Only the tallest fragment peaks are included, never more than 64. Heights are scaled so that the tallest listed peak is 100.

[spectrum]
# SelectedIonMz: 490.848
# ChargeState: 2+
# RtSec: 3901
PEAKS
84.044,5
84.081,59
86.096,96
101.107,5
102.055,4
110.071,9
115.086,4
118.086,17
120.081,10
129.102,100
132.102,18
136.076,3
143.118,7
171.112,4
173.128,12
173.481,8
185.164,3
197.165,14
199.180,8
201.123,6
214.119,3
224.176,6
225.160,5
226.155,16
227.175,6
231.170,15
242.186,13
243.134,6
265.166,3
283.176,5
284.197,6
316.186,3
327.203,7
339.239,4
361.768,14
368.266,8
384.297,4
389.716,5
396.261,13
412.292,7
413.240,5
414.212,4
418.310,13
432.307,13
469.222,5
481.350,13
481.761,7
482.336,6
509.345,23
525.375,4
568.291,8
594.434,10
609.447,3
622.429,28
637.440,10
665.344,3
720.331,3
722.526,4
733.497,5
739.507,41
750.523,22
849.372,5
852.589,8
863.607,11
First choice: KIPVAIKVL
Confidence: 50%
Other candidates: KLPKGILLV (confidence 40%)
Another sequence also explains some of the peaks.
Precursor neutral mass: 979.681 Da
Fragment matches for the first candidate:
- 84.081: imm(K-NH3)
- 86.096: imm(L/I)
- 101.107: a1
- 132.102: y1
- 224.176: b2-H2O
- 225.160: b2-NH3
- 231.170: y2
- 242.186: b2
- 284.197: int(VAI)
- 339.239: b3
- 412.292: int(VAIK)
- 481.350: a5
- 482.336: parent-NH3++
- 509.345: b5
- 594.434: a6
- 622.429: b6
- 722.526: a7
- 733.497: b7-NH3
- 739.507: y7
- 750.523: b7
- 852.589: y8

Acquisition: This sample is of Homo sapiens origin. Conditions of this sample: run type: fraction series; strain: SK-N-MC expressing HLA-A*02:01; material: cells; health: Ewing sarcoma; treatment: interferon gamma; dose: 100 IU/mL; time: 24 h; extract: HLA class I peptides (bb7.2 immunoprecipitation); fraction: 8. Protease treatment was omitted before the peptides were measured. MS/MS on Orbitrap Fusion, fragmentation by HCD.